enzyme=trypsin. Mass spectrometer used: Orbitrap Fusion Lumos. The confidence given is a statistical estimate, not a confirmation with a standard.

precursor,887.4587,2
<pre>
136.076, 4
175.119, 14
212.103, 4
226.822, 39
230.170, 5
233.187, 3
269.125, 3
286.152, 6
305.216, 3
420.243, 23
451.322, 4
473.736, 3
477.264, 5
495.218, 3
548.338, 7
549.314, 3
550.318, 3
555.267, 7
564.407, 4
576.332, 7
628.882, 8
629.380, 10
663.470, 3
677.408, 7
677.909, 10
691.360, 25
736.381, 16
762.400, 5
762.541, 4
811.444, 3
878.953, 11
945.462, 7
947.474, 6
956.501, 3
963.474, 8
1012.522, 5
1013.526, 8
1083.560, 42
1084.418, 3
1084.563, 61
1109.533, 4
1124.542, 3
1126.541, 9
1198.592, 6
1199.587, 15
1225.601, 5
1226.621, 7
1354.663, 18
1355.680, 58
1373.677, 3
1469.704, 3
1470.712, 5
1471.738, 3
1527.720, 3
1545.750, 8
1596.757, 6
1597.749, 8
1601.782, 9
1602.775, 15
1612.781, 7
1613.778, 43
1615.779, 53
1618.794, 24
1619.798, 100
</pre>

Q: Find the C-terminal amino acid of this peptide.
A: The residue is arginine (R).

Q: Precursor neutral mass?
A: In daltons, 1772.903, from (m/z − 1.00728) × 2.

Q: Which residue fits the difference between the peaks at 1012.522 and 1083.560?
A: Gap of 71.038 observed, consistent with residue mass 71.037 for alanine (A).

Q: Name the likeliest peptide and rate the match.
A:
- (+304.21)-DGVDAGGSYVFVQR - 99%

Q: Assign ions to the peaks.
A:
1083.560 → y10
691.360 → b4
420.243 → b1
1354.663 → y13
175.119 → y1
878.953 → precursor-NH3²⁺
1126.541 → b9
963.474 → b8
548.338 → a3
576.332 → b3
945.462 → b8-H2O
286.152 → y2-NH3
1198.592 → y11
1012.522 → y9
477.264 → b2
1225.601 → b10
762.400 → b5
136.076 → imm. Y
305.216 → intact tag
549.314 → y4
1471.738 → b12
811.444 → y6

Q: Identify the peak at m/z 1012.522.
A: Identity of m/z 1012.522: y9 - the last 9 residues (GGSYVFVQR), charge 1+.

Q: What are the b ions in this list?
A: b1, b2, b3, b4, b5, b8, b9, b10 and b12.

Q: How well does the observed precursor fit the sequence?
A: The calculated m/z is 887.4582, so the error is +0.6 ppm.

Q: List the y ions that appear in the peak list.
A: y1, y4, y6, y9, y10, y11 and y13.